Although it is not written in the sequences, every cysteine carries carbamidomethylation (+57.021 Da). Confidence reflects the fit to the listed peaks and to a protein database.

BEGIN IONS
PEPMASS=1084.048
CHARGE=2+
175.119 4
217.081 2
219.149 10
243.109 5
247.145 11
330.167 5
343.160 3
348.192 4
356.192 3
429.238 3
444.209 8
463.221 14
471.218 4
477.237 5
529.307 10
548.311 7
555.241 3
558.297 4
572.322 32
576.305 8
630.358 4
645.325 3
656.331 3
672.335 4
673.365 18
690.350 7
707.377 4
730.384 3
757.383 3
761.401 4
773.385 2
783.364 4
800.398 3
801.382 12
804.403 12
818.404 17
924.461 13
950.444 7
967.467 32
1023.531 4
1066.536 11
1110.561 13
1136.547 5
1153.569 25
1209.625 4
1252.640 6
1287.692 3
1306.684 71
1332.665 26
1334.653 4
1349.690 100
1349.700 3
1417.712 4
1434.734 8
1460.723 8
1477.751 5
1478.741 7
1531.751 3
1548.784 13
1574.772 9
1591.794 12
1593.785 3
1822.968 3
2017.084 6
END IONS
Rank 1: FVTDLNQPVSVYMTPK(carb)ER - 0.90
Explained intensity: 69%
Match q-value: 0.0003
Species: Enterobacter cloacae
Peak assignments: 175.119 -> y1; 217.081 -> internal-TD; 219.149 -> a2; 243.109 -> internal-NQ; 247.145 -> b2; 330.167 -> internal-TDL; 343.160 -> internal-DLN; 348.192 -> b3; 356.192 -> internal-LNQ; 429.238 -> internal-VTDL; 444.209 -> internal-TDLN; 463.221 -> b4; 471.218 -> internal-DLNQ; 548.311 -> a5; 558.297 -> b5-H2O; 572.322 -> y4; 576.305 -> b5; 656.331 -> y5-NH3; 672.335 -> b6-H2O; 673.365 -> y5; 690.350 -> b6; 800.398 -> b7-H2O; 801.382 -> b7-NH3; 804.403 -> y6; 818.404 -> b7; 950.444 -> y7-NH3; 967.467 -> y7; 1066.536 -> y8; 1136.547 -> y9-NH3; 1153.569 -> y9; 1252.640 -> y10; 1332.665 -> y11-NH3; 1349.690 -> y11; 1460.723 -> y12-NH3; 1477.751 -> y12; 1574.772 -> y13-NH3; 1591.794 -> y13

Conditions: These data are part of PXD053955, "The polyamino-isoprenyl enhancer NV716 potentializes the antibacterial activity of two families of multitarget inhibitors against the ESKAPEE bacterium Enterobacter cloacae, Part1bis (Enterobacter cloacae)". This one is from Enterobacter cloacae. Cells treated overnight with probe plus NV716 were bead-lysed, clicked to desthiobiotin-PEG3-azide and enriched on streptavidin. Proteins ran briefly into a NuPAGE gel and were trypsin digested. LC-MS/MS ran on a Q Exactive Plus with HCD, label-free quantification. Conditions of this sample: strain: ATCC 23355; material: cell lysate; extract: streptavidin enrichment of click-labelled proteins. Digestion of the proteins employed trypsin. The instrument used was Q Exactive Plus. Peaks come from MaxQuant's processed lists, in which most multiply charged fragments are given as 1+.